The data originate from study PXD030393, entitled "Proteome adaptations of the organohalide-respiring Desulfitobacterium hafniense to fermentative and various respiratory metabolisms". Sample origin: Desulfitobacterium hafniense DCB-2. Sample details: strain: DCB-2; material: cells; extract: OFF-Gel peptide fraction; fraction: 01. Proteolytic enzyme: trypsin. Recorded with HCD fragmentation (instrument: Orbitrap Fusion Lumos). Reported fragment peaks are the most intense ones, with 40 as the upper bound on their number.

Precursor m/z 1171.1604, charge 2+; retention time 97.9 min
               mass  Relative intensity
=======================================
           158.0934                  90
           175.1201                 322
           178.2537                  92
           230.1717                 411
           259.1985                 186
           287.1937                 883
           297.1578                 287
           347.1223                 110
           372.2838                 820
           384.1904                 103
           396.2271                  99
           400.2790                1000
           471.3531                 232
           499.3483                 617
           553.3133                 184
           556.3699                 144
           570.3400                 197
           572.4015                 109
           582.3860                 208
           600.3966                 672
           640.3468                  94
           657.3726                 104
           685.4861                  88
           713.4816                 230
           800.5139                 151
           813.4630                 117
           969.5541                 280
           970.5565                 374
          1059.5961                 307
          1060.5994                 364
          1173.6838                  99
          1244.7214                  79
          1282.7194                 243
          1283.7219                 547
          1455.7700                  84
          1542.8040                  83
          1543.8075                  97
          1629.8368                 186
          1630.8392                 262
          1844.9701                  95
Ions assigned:
m/z 400.2790: b2
m/z 287.1937: b1
m/z 372.2838: a2
m/z 600.3966: b4
m/z 499.3483: b3
m/z 230.1717: intact tag
m/z 1060.5994: b9 13C
m/z 175.1201: y1
m/z 1059.5961: b9
m/z 297.1578: int PAQ
m/z 969.5541: y10
m/z 1282.7194: y13
m/z 471.3531: a3
m/z 713.4816: b5
m/z 582.3860: b4-H2O
m/z 570.3400: y5
m/z 259.1985: a1
m/z 553.3133: y5-NH3
m/z 800.5139: b6
m/z 813.4630: y8
m/z 347.1223: int SSGD
m/z 572.4015: a4
m/z 657.3726: y6
m/z 384.1904: int SPAQ
m/z 396.2271: int PAQV
m/z 640.3468: y6-NH3
m/z 158.0934: y1-NH3
m/z 685.4861: a5
Candidates:
1) [TMT6plex]-GIVTISSGDIAEGVGVSPAQVR [99%]
Calculated mass: 2340.2852 Da
Error: +9.0 ppm
Share of listed intensity explained: 80%
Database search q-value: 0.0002
Source protein: Redox-sensing transcriptional repressor Rex (rex, B8FVF9)
Precursor neutral mass: 2340.306 Da
Residues whose order the peaks leave open: S7-D9, I10-E12, G13-V14, G15-V16, P18-V21